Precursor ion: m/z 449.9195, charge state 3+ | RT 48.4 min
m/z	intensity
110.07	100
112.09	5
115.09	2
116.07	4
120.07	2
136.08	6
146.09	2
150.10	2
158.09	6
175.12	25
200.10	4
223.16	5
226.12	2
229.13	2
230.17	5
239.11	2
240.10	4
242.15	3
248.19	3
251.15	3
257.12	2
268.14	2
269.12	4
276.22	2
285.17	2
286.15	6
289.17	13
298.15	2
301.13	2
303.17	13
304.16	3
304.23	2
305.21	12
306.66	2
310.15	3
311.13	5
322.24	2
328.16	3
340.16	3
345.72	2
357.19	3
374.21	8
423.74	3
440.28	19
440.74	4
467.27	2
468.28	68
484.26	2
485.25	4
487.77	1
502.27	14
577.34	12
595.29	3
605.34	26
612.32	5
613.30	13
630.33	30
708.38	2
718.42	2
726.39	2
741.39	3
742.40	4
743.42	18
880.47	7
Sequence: (tmtpro)-YHIQQAQR
Confidence: 0.99
Theoretical neutral mass: 1346.7380 Da
Precursor mass error: -1.0 ppm
Intensity explained: 82%
Protein: Microphthalmia-associated transcription factor (MITF, O75030)
Position in protein: 129-136
Labelled peaks: imm H at 110.07, imm R-17 at 112.09, imm Y at 136.08, y1-17 at 158.09, y1 at 175.12, int QA at 200.10, int HI-28 at 223.16, int QQ-28 at 229.13, int IQ at 242.15, int HI at 251.15, int QQ at 257.12, y2-18 at 285.17, y2-17 at 286.15, b2(2+) at 303.17, whole tag at 305.21, int QQA at 328.16, y3-17 at 357.19, y3 at 374.21, b4(2+) at 423.74, a1 at 440.28, y7(2+) at 440.74, b1 at 468.28, y4-18 at 484.26, y4-17 at 485.25, b5(2+) at 487.77, y4 at 502.27, a2 at 577.34, b2 at 605.34, y5-17 at 613.30, y5 at 630.33, b3 at 718.42, y6-17 at 726.39, y6 at 743.42, y7 at 880.47

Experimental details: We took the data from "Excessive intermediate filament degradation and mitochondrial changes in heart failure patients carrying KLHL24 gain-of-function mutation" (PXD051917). Source species: Homo sapiens. Protein cleavage by trypsin. Mass spectrometer: Orbitrap Exploris 480. Fragmentation method: HCD.